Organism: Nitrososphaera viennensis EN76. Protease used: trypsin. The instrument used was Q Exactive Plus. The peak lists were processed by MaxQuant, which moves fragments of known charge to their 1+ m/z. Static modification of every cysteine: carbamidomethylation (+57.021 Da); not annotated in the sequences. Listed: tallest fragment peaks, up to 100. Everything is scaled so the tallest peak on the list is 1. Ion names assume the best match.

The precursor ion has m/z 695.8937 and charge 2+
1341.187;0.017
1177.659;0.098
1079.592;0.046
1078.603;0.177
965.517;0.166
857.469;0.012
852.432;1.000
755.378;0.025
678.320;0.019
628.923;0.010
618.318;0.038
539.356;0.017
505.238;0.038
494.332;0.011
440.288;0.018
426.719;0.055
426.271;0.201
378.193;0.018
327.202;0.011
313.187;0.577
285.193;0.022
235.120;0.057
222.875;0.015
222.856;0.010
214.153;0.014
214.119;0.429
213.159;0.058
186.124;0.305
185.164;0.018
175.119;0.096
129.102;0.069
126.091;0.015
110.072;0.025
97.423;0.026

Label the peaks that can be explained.
- y1 +R, 175.119
- y5, 505.238
- y6 +I, 618.318
- y7 +H, 755.378
- y7++, 378.193
- y8 +P, 852.432
- y8++, 426.719
- y9 +L, 965.517
- y10 +L, 1078.603
- y11 +V, 1177.659
- b2 +NV, 214.119
- b3 +V, 313.187
- b4 +L, 426.271
- b5 +L, 539.356
- a2, 186.124
- a3, 285.193
- int. VL-CO, 185.164
- int. VL, 213.159
- int. PH, 235.120
- H immonium, 110.072

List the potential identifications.
1) NVVLLPHIGSADR [very high]

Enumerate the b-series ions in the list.
b2, b3, b4 and b5.